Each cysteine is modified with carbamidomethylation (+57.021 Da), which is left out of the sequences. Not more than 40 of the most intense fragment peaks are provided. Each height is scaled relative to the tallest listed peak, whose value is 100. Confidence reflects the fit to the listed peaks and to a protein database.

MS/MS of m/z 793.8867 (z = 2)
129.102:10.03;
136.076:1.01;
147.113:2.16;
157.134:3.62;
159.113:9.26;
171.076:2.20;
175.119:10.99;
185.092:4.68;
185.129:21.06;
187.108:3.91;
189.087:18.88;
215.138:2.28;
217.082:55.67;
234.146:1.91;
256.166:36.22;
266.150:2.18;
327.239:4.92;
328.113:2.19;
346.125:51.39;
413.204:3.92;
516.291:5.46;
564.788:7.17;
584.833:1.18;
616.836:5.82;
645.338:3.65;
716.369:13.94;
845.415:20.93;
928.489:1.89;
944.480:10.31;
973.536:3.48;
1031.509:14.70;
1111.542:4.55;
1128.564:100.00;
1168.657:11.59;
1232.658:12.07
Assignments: internal-SV-CO at 159.113, y1 at 175.119, internal-PS at 185.092, internal-SV at 187.108, a2 at 189.087, b2 at 217.082, b3-H2O at 328.113, b3 at 346.125, internal-PSVE at 413.204, y4 at 516.291, y10++ at 564.788, y5 at 645.338, y6 at 716.369, y7 at 845.415, y8 at 944.480, y9 at 1031.509, y10-NH3 at 1111.542, y10 at 1128.564
Sequence: SEELPSVEAENQVR [near certain]
Modifications: none; Elemental formula: C65H107N19O27; Bond coverage: 10 of 13; Order not fixed by the main ion series: S1-E2, N11-V13

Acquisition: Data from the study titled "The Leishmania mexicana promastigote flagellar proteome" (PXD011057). The material is from Leishmania mexicana MHOM/GT/2001/U1103. Sample conditions: run type: fraction series; time: promastigote stage; material: deflagellated cell bodies; extract: detergent-soluble (1% octylglucoside supernatant); fraction: gel slice 3. The peptides come from proteins digested with trypsin. The experiment used Q Exactive as its mass spectrometer.